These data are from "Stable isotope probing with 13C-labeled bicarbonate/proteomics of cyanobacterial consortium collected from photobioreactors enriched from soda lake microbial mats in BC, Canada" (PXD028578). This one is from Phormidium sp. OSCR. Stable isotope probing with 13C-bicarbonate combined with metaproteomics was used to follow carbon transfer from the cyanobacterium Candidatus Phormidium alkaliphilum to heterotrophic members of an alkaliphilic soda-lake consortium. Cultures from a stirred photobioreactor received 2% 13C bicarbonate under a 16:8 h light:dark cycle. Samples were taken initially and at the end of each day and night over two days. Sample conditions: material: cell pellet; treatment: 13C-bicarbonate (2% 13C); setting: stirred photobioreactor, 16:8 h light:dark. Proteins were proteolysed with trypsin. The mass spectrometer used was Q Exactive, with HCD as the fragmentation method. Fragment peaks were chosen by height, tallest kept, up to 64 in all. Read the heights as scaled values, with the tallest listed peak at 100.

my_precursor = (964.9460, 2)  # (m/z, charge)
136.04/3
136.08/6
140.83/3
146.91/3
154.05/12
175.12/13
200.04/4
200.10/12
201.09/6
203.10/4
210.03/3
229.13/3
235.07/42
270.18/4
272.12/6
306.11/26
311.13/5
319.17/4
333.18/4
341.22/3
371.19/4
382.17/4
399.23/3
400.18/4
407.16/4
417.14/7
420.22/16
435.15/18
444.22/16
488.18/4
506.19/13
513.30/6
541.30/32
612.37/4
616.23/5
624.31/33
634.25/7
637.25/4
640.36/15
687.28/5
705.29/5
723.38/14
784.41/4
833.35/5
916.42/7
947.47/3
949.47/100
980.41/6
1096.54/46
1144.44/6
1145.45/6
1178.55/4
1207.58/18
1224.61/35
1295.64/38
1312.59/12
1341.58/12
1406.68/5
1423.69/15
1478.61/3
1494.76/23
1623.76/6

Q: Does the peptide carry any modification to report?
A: Yes, this peptide carries oxidation on M2.

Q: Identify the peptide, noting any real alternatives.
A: SM[Oxidation]AEAQAQFPEVGFTGSR
Confidence: 99%

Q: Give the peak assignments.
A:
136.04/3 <?>
136.08/6 <?>
140.83/3 <?>
146.91/3 <?>
154.05/12 <?>
175.12/13 <y(1)>
200.04/4 <?>
200.10/12 <int AQ>
201.09/6 <int AE>
203.10/4 <?>
210.03/3 <?>
229.13/3 <?>
235.07/42 <b(2)>
270.18/4 <?>
272.12/6 <int AEA>
306.11/26 <b(3)>
311.13/5 <?>
319.17/4 <y(3)>
333.18/4 <?>
341.22/3 <?>
371.19/4 <?>
382.17/4 <?>
399.23/3 <?>
400.18/4 <int AEAQ>
407.16/4 <a(4)>
417.14/7 <b(4)-H2O>
420.22/16 <y(4)>
435.15/18 <b(4)>
444.22/16 <int AQFP>
488.18/4 <b(5)-H2O>
506.19/13 <b(5)>
513.30/6 <?>
541.30/32 <?>
612.37/4 <?>
616.23/5 <?>
624.31/33 <y(6)>
634.25/7 <b(6)>
637.25/4 <?>
640.36/15 <?>
687.28/5 <b(7)-H2O>
705.29/5 <b(7)>
723.38/14 <y(7)>
784.41/4 <?>
833.35/5 <b(8)>
916.42/7 <?>
947.47/3 <?>
949.47/100 <y(9)>
980.41/6 <b(9)>
1096.54/46 <y(10)>
1144.44/6 <?>
1145.45/6 <?>
1178.55/4 <?>
1207.58/18 <y(11)-NH3>
1224.61/35 <y(11)>
1295.64/38 <y(12)>
1312.59/12 <?>
1341.58/12 <?>
1406.68/5 <y(13)-NH3>
1423.69/15 <y(13)>
1478.61/3 <?>
1494.76/23 <?>
1623.76/6 <y(15)>